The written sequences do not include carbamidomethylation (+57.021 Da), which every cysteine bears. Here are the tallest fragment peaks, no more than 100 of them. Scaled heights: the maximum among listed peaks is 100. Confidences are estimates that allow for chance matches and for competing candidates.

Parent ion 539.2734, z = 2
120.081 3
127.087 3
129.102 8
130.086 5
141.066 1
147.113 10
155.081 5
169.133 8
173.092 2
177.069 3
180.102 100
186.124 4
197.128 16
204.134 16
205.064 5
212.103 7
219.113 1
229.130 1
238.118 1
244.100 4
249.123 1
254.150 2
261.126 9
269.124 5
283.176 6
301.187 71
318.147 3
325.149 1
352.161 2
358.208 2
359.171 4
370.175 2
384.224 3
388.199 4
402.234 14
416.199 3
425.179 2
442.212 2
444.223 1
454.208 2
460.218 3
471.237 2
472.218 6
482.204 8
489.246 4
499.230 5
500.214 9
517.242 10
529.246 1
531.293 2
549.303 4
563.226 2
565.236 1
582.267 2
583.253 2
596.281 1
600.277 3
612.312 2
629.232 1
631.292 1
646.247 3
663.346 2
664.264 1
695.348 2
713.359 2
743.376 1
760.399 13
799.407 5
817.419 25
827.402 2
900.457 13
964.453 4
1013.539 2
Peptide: IM(ox)GPNFTPGK, probability 99%
Calculated monoisotopic mass: 1076.5325 Da
Error: -0.2 ppm
Cleavages seen: 9 of 9
Order not shown by the fragments: none
Peak identities:
m/z 120.08: F immonium
m/z 129.10: y(1)-H2O+
m/z 130.09: y(1)-NH3+
m/z 147.11: y(1)+
m/z 186.12: y(2)-H2O+
m/z 197.13: b(2)-CH4SO+
m/z 204.13: y(2)+
m/z 254.15: b(3)-CH4SO+
m/z 261.13: b(2)+
m/z 269.12: internal GPN
m/z 283.18: y(3)-H2O+
m/z 301.19: y(3)+
m/z 318.15: b(3)+
m/z 359.17: internal PNF
m/z 384.22: y(4)-H2O+
m/z 402.23: y(4)+
m/z 460.22: internal PNFT
m/z 529.25: b(5)+
m/z 531.29: y(5)-H2O+
m/z 549.30: y(5)+
m/z 612.31: b(6)-CH4SO+
m/z 663.35: y(6)+
m/z 713.36: b(7)-CH4SO+
m/z 743.38: y(7)-NH3+
m/z 760.40: y(7)+
m/z 799.41: y(8)-H2O+
m/z 817.42: y(8)+
m/z 900.46: y(9)-CH4SO+
m/z 964.45: y(9)+

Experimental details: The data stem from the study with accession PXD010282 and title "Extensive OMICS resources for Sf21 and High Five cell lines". The study's record names Spodoptera frugiperda and Trichoplusia ni. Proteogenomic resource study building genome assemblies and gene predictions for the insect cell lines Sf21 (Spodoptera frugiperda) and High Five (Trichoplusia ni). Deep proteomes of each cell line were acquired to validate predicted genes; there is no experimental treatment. Cleavage enzyme: trypsin. Fragment m/z values are singly charged equivalents where a charge could be assigned, and as recorded otherwise.